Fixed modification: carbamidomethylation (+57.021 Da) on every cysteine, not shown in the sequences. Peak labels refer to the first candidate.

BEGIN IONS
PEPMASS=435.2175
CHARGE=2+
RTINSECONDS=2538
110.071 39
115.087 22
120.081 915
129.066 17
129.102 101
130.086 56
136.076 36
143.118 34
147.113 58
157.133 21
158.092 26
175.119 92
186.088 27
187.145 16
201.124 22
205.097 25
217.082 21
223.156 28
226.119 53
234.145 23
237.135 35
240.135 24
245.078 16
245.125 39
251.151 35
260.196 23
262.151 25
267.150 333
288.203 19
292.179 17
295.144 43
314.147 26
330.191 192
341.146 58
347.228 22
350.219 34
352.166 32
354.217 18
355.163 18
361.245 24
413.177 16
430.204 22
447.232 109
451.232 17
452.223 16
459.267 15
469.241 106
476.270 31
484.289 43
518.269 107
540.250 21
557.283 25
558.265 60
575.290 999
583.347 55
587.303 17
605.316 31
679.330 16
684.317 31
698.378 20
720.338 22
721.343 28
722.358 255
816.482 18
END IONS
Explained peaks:
ion	m/z
y6	575.290
imm. F	120.081
a2	267.150
y7	722.358
y4	447.232
y5	518.269
y1	175.119
y6-NH3	558.265
b2	295.144
y2-NH3	245.125
b3	352.166
internal GQ	186.088
internal GAGQ	314.147
y1-NH3	158.092
y6-H2O	557.283
internal FG	205.097
y2	262.151
y4-NH3	430.204
internal GA	129.066
Peptide matches:
- FFGAGQSR: near certain
Mods: none; Monoisotopic mass: 868.4192 Da; Mass error: +1.5 ppm; Matched intensity: 67%; Bonds covered: 6 of 7; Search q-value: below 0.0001; Source protein: Uncharacterized protein Rv0498 (Rv0498, P9WKU1); Protein's organism: Mycobacterium tuberculosis; Measured neutral mass: 868.420 Da
Probable co-eluting peptide: KPGADLDEDTIK, 3+, precursor 434.56. Ions: y1 147.113, y2 260.196, b4 354.217, y3 361.245, b5 469.241, y4 476.270, y5 605.316, y6 720.338

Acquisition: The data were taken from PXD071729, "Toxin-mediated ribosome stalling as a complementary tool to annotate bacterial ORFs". Sample source (organism): Mycobacterium tuberculosis H37Rv. Digest: trypsin. Measurements were performed with Orbitrap Eclipse as the instrument.